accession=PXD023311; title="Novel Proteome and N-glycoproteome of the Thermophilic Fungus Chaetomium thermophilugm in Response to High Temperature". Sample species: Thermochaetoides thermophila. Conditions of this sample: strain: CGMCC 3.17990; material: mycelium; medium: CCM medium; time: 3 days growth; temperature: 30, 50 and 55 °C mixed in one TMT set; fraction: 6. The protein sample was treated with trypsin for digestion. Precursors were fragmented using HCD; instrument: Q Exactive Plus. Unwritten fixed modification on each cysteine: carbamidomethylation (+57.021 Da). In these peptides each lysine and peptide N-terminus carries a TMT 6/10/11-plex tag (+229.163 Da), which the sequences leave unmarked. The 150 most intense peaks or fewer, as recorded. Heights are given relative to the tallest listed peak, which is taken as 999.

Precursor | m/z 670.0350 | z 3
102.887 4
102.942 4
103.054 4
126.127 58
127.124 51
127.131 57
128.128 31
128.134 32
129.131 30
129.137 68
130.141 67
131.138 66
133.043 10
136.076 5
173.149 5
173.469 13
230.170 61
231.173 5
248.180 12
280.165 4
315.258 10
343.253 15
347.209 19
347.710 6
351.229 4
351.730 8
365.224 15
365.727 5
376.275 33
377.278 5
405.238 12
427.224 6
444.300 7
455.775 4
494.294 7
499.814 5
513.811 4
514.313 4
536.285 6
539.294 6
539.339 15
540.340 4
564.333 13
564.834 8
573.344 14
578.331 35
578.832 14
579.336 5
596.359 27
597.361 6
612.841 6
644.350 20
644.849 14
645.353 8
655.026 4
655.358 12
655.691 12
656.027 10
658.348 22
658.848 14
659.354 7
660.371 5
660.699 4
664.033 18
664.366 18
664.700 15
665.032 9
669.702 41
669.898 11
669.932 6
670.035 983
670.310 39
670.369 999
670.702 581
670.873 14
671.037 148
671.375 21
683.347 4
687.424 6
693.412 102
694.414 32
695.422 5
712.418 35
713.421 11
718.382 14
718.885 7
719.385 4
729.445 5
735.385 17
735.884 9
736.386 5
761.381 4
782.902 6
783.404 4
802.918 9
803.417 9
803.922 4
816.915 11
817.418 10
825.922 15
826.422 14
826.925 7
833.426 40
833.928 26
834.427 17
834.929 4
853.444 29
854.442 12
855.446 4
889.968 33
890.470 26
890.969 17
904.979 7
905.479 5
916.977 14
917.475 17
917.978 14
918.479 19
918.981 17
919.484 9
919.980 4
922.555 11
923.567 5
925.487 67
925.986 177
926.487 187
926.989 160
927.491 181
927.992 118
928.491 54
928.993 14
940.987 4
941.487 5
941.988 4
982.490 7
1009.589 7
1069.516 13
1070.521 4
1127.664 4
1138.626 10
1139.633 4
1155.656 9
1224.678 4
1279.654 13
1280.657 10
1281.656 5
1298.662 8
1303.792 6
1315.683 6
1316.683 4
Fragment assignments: 376.275 = y1 +K, 539.339 = y2 +Y, 596.359 = y3 +G, 693.412 = y4 +P, 347.209 = y4(2+), 853.444 = y5 +C, 427.224 = y5(2+), 982.490 = y6 +E, 1069.516 = y7 +S, 1279.654 = y9 +PL, 718.382 = y10(2+) +R, 782.902 = y11(2+) +E, 833.426 = y12(2+) +T, 343.253 = b1 +I, 444.300 = b2 +T, 573.344 = b3 +E, 729.445 = b4 +R, 365.224 = b4(2+), 513.811 = b7(2+) +PLS, 1155.656 = b8 +E, 578.331 = b8(2+), 1315.683 = b9 +C, 658.348 = b9(2+), 735.385 = b11(2+) +PG, 816.915 = b12(2+) +Y, 712.418 = b4-17, 405.238 = b5-17(2+), 922.555 = b6-17, 1009.589 = b7-17, 1138.626 = b8-17, 1298.662 = b9-17, 315.258 = a1, 1127.664 = a8, 664.033 = p-18(3+), 670.035 = p(3+), 133.043 = immonium C(cam), 136.076 = immonium Y, 230.170 = tag ion, 126.127 = reporter, 127.124 = reporter, 127.131 = reporter, 128.128 = reporter, 128.134 = reporter, 129.131 = reporter, 129.137 = reporter, 130.141 = reporter, 131.138 = reporter, 231.173 = tag ion iso1, 347.710 = y4(2+) iso1, 365.727 = b4(2+) iso1, 377.278 = y1 iso1, 514.313 = b7(2+) iso1, 540.340 = y2 iso1, 578.832 = b8(2+) iso1, 579.336 = b8(2+) iso2, 597.361 = y3 iso1, 658.848 = b9(2+) iso1, 659.354 = b9(2+) iso2, 664.366 = p-18(3+) iso1, 664.700 = p-18(3+) iso2, 665.032 = p-18(3+) iso3, 670.369 = p(3+) iso1, 670.702 = p(3+) iso2, 671.037 = p(3+) iso3, 694.414 = y4 iso1, 695.422 = y4 iso2, 713.421 = b4-17 iso1, 718.885 = y10(2+) iso1, 719.385 = y10(2+) iso2, 735.884 = b11(2+) iso1, 736.386 = b11(2+) iso2, 783.404 = y11(2+) iso1, 817.418 = b12(2+) iso1, 833.928 = y12(2+) iso1, 834.427 = y12(2+) iso2, 834.929 = y12(2+) iso3, 854.442 = y5 iso1, 855.446 = y5 iso2, 1070.521 = y7 iso1, 1139.633 = b8-17 iso1, 1280.657 = y9 iso1, 1281.656 = y9 iso2, 1316.683 = b9 iso1
Candidates, best first:
1. ITERPLSECPGYK, very strong, 99%
Mods: only the fixed ones; Molecular formula: C83[13C]8H148N20[15N]2O26S; Theoretical neutral mass: 2007.0865 Da; Precursor error: -1.7 ppm; Cleavages seen: 11 of 12; From protein: Probable alpha/beta-glucosidase agdC (CTHT_0050770, G0SD45); Taxon: Chaetomium thermophilum; Precursor neutral mass: 2007.083 Da; Peptide ends: one end was not made by the enzyme